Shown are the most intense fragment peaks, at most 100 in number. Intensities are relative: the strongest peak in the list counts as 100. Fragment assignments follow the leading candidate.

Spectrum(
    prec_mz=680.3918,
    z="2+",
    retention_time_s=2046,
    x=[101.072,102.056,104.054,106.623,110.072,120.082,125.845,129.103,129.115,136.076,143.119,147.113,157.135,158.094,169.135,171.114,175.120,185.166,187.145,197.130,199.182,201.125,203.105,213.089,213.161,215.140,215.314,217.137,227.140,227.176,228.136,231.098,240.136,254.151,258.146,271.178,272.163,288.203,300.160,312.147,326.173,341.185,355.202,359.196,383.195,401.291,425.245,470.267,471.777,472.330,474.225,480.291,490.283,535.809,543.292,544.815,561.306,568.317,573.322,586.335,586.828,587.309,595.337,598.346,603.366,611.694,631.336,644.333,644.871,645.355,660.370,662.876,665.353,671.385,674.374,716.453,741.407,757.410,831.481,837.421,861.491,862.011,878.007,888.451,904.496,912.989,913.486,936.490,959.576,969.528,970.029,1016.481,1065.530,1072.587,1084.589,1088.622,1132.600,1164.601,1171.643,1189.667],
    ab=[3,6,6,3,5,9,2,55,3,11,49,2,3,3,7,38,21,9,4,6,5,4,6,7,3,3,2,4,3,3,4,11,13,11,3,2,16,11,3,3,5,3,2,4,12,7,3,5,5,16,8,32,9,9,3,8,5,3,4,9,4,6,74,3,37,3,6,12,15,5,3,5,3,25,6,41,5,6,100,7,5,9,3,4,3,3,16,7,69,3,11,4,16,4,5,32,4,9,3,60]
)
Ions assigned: 831.481: y7; 595.337: y10 2+; 959.576: y8; 1189.667: y10; 143.119: a2; 716.453: y6; 171.114: b2; 603.366: y5; 1088.622: y9; 480.291: y8 2+; 671.385: precursor-H2O 2+; 175.120: y1; 272.163: b3; 472.330: y4; 644.871: y11 2+; 240.136: int(EK-H2O); 644.333: b6; 383.195: b4-H2O; 231.098: int(TE); 288.203: y2; 254.151: b3-H2O; 586.335: y5-NH3; 535.809: y9-H2O 2+; 474.225: int(TEKD); 544.815: y9 2+; 401.291: y3; 213.089: int(TE-H2O); 104.054: imm. M; 203.105: int(TE-CO); 102.056: imm. E; 757.410: b7; 471.777: y8-NH3 2+; 199.182: int(IL-CO); 359.196: int(TEK); 201.125: int(VT); 888.451: b8; 1072.587: b10; 586.828: y10-NH3 2+; 158.094: y1-NH3; 129.115: imm. R; 1171.643: y10-H2O; 258.146: int(EK); 227.176: int(IL); 341.185: int(TEK-H2O); 271.178: y2-NH3
Leading candidate: AVTEKDIMAILR (prob. 99%)
Modified residues: none
Molecular formula: C59H106N16O18S
Explained intensity: 71%
Bonds covered: 11 of 11
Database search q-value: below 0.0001
Protein match: Alcohol dehydrogenase (SAMN02745219_01399, A0A1M6F877)
Precursor neutral mass: 1358.769 Da
Probable second peptide in the scan: VPVEVDIASEFR [z=2] - 197.130: b2; 425.245: b4; 936.490: y8; 1065.530: y9; 1164.601: y10

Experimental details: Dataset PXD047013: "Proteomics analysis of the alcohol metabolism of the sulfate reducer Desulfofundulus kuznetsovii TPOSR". Derived from Desulfofundulus sp. TPOSR. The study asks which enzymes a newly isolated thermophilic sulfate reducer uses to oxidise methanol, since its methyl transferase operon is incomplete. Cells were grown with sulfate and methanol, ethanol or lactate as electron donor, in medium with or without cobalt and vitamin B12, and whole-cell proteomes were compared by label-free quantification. The sample: strain: TPOSR (DSM 110707); genome: GCF_011393055.1; material: cells; treatment: lactate (20 mM) as electron donor; time: mid-exponential phase. Protease for the digest: trypsin. Spectra from Orbitrap Exploris 480, fragmentation method HCD.